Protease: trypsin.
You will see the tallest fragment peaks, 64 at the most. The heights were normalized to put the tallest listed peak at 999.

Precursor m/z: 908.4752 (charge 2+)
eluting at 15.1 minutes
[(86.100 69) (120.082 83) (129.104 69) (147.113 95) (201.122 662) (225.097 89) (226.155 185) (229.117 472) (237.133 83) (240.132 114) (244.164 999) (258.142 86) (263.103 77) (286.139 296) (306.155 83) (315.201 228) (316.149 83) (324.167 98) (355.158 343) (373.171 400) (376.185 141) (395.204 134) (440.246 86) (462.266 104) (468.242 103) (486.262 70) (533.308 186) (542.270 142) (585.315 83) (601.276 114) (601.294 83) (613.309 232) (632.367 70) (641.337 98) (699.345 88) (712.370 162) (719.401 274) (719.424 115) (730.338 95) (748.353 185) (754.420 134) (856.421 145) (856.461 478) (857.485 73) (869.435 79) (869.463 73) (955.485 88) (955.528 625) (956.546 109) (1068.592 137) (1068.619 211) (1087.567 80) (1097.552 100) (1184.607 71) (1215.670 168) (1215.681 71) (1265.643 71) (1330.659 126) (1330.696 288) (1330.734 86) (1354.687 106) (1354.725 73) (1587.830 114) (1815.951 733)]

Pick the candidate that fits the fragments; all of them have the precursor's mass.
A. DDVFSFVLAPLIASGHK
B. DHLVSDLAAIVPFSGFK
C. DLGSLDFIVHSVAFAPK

It's C: DLGSLDFIVHSVAFAPK. Matched b and y ions: 1 for A, 1 for B and 22 for C.

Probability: 0.99
Matched peaks: 147.11 -> y1+; 244.16 -> y2+; 315.20 -> y3+; 462.27 -> y4+; 533.31 -> y5+; 632.37 -> y6+; 719.40 -> y7+; 856.46 -> y8+; 955.53 -> y9+; 1068.62 -> y10+; 1215.68 -> y11+; 1330.73 -> y12+; 1587.83 -> y15+; 229.12 -> b2+; 286.14 -> b3+; 373.17 -> b4+; 486.26 -> b5+; 601.28 -> b6+; 748.35 -> b7+; 1097.55 -> b10+; 1184.61 -> b11+; 1354.69 -> b13+; 226.16 -> y2-H2O+; 355.16 -> b4-H2O+; 468.24 -> b5-H2O+; 730.34 -> b7-H2O+; 1265.64 -> b12-H2O+; 201.12 -> a2+; 258.14 -> a3+; 1815.95 -> precursor+; 225.10 -> internal-HS; 237.13 -> internal-VH; 263.10 -> internal-DF; 306.16 -> internal-VHS-H2O; 316.15 -> internal-SLD; 324.17 -> internal-VHS; 376.19 -> internal-LDF; 395.20 -> internal-HSVA; 120.08 -> immonium F